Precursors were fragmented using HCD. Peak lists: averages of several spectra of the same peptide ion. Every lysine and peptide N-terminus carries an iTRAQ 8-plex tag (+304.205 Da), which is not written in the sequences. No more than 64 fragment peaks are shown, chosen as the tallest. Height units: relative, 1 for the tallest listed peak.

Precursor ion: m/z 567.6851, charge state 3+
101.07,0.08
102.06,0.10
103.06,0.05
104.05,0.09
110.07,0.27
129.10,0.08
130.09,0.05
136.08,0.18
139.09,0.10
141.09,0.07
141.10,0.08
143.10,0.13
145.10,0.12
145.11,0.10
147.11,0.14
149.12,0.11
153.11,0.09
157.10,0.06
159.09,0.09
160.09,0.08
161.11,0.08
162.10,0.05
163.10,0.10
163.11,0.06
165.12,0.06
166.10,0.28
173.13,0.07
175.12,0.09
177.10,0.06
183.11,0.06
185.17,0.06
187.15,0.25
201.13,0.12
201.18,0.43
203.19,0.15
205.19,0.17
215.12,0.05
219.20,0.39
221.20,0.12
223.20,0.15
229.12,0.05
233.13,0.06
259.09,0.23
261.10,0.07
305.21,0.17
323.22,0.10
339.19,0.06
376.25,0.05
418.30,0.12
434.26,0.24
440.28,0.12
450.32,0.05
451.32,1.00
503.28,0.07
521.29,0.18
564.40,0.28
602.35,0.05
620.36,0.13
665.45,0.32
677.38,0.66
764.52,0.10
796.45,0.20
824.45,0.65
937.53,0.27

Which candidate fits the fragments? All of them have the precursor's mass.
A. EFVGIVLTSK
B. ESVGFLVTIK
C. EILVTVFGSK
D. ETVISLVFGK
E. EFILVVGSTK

Result: B, ESVGFLVTIK. The number of matched b and y ions is 2 for A, 10 for B, 2 for C, 2 for D and 2 for E.

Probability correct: 99%
Interpreted peaks:
* 102.06 = imm. E
* 305.21 = tag ion
* 434.26 = b1
* 451.32 = y1
* 503.28 = b2-H2O
* 521.29 = b2
* 564.40 = y2
* 602.35 = b3-H2O
* 620.36 = b3
* 665.45 = y3
* 677.38 = b4
* 764.52 = y4
* 796.45 = a5
* 824.45 = b5
* 937.53 = b6